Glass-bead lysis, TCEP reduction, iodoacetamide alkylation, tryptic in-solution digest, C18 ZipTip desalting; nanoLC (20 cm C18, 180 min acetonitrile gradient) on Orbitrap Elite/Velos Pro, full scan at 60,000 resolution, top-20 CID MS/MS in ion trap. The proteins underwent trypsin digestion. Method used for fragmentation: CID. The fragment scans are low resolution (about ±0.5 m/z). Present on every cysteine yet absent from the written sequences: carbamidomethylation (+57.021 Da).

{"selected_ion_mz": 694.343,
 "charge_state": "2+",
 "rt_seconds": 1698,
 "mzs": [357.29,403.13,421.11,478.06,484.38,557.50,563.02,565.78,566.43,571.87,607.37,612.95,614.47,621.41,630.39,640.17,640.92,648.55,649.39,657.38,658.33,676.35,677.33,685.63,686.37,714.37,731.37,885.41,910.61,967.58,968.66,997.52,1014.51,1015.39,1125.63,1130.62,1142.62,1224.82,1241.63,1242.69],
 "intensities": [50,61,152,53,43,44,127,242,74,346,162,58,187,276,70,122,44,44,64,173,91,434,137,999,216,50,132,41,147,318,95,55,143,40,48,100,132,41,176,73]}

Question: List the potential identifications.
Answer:
- CPYGPRPGEQVK (99%)

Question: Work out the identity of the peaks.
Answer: 357.29 y_3-NH3, 403.13 b_3-H2O, 421.11 b_3, 484.38 y_9²⁺, 565.78 y_10²⁺, 571.87 b_10²⁺, 614.47 y_11²⁺, 621.41 b_11²⁺, 657.38 y_6, 658.33 y_6 isotope, 685.63 p-H2O²⁺, 714.37 b_6-NH3, 731.37 b_6, 885.41 b_8, 910.61 y_8, 967.58 y_9, 968.66 y_9 isotope, 997.52 b_9-NH3, 1014.51 b_9, 1015.39 b_9 isotope, 1125.63 b_10-NH3, 1130.62 y_10, 1142.62 b_10, 1241.63 b_11, 1242.69 b_11 isotope